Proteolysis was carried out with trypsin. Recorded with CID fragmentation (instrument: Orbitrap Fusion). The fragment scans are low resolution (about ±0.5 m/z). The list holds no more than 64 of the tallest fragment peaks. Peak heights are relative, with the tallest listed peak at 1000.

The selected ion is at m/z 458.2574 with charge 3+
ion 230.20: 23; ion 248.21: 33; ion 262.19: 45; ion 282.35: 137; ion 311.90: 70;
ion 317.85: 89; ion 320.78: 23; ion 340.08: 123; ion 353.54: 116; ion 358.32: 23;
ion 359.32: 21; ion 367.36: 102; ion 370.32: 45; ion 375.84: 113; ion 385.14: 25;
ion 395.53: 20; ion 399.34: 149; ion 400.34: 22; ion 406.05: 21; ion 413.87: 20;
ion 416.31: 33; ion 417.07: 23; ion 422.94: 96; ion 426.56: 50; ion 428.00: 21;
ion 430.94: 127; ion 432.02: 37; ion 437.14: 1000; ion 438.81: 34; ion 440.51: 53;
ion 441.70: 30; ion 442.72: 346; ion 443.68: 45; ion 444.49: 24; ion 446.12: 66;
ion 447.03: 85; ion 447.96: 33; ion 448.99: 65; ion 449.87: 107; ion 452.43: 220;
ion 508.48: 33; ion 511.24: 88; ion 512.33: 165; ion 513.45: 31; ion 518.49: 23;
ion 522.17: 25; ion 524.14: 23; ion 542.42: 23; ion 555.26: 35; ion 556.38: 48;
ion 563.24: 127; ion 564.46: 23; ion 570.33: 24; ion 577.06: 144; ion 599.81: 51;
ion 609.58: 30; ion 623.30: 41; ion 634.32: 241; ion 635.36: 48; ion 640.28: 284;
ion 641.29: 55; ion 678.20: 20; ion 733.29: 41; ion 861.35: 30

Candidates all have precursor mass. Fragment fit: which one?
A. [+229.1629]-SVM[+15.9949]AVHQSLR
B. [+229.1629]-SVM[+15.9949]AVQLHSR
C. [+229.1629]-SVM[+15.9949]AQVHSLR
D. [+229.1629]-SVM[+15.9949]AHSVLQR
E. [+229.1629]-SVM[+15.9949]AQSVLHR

The answer is B. Match counts for b and y ions: 9 for A, 14 for B, 8 for C, 6 for D and 9 for E.

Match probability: 99%
Assigned peaks: 262.19 = y_2; 282.35 = b_3++; 317.85 = b_4++; 320.78 = y_5++; 367.36 = b_5++; 370.32 = y_6++; 399.34 = y_3; 400.34 = y_3 isotope; 416.31 = b_2; 452.43 = p-H2O+++; 512.33 = y_4; 513.45 = y_4 isotope; 563.24 = b_3; 634.32 = b_4; 635.36 = b_4 isotope; 640.28 = y_5; 641.29 = y_5 isotope; 733.29 = b_5; 861.35 = b_6